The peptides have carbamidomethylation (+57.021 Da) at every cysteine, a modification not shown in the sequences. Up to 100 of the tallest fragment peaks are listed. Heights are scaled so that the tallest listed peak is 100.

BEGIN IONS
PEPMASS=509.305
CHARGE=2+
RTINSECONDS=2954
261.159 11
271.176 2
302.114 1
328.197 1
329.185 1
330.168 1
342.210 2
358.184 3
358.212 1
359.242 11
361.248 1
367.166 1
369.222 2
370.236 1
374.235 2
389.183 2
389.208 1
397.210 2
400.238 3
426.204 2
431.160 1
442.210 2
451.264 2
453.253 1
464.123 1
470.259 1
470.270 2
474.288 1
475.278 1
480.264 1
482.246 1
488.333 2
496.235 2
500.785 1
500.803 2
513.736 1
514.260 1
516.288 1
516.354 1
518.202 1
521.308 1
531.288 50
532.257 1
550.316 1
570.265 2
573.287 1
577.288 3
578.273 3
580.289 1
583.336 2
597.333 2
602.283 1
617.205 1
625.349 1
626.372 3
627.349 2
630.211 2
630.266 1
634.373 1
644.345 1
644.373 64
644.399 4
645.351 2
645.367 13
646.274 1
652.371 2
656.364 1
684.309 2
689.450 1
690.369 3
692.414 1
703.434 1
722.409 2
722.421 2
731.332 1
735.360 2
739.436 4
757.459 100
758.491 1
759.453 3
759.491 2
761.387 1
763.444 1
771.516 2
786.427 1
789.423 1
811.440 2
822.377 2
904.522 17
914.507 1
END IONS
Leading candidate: LFIIGDALR
ID confidence: fairly high
Lower-ranked matches: none in contention
Mods: none | Elemental formula: C48H80N12O12 | Monoisotopic mass: 1016.6019 Da | Share of listed intensity explained: 67% | Bond coverage: 5 of 8 | Order not fixed by the main ion series: G5-D6, A7-R9
Identified fragments:
261.159 b2
271.176 y2-NH3
342.210 y3-NH3
359.242 y3
500.803 precursor-NH3 2+
514.260 y5-NH3
531.288 y5
626.372 y6-H2O
627.349 y6-NH3
644.373 y6
739.436 y7-H2O
757.459 y7
904.522 y8

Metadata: The sample analysed here came from Chryseobacterium nematophagum. Sample conditions: material: culture supernatant (secreted proteins); time: overnight culture; extract: TCA precipitation. Proteolytic enzyme: trypsin. Which instrument? timsTOF HT.